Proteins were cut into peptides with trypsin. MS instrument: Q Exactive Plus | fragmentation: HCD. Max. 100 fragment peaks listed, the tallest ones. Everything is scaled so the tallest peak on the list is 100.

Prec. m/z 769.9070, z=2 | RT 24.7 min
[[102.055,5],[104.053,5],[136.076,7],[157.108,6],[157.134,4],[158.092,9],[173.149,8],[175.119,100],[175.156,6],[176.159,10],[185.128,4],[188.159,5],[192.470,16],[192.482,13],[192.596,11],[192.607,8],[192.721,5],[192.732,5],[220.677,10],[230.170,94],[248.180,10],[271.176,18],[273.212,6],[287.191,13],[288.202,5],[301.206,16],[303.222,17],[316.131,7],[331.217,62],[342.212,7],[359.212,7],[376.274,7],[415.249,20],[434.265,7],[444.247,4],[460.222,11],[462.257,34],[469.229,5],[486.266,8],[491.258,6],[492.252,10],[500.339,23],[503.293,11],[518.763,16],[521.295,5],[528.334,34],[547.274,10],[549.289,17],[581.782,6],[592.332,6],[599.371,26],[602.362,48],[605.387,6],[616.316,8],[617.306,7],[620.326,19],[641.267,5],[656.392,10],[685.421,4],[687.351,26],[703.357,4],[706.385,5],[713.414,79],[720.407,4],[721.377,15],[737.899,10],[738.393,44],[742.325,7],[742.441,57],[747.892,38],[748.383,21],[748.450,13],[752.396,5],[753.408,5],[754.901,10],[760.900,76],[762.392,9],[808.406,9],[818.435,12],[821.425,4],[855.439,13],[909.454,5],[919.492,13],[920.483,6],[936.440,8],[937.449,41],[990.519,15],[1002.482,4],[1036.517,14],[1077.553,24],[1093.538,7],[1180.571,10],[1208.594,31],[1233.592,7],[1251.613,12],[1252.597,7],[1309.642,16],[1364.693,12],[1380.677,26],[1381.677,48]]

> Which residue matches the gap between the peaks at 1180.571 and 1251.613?
Observed 71.042, residue mass 71.037, matched to alanine (A).

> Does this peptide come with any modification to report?
Yes: a TMT 6/10/11-plex tag on the N-terminus.

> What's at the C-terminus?
R, that is, arginine.

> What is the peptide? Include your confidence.
(tmt)-TMSATSEVGSAIR (0.99)

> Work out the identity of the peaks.
  175.119 y1
  288.202 y2
  503.293 y5
  602.362 y6
  818.435 y8
  990.519 y10
  1077.553 y11
  1208.594 y12
  331.217 b1
  462.257 b2
  549.289 b3
  620.326 b4
  721.377 b5
  808.406 b6
  937.449 b7
  1036.517 b8
  1093.538 b9
  1180.571 b10
  1251.613 b11
  1364.693 b12
  157.108 y1-H2O
  158.092 y1-NH3
  271.176 y2-NH3
  342.212 y3-NH3
  486.266 y5-NH3
  444.247 b2-H2O
  703.357 b5-H2O
  1233.592 b11-H2O
  303.222 a1
  434.265 a2
  521.295 a3
  592.332 a4
  909.454 a7
  760.900 precursor-H2O++
  157.134 AI-CO internal
  185.128 AI internal
  102.055 E immonium
  104.053 M immonium
  230.170 intact tag

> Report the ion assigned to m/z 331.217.
The signal at m/z 331.217 corresponds to b1, namely the first residue (T), charge 1+.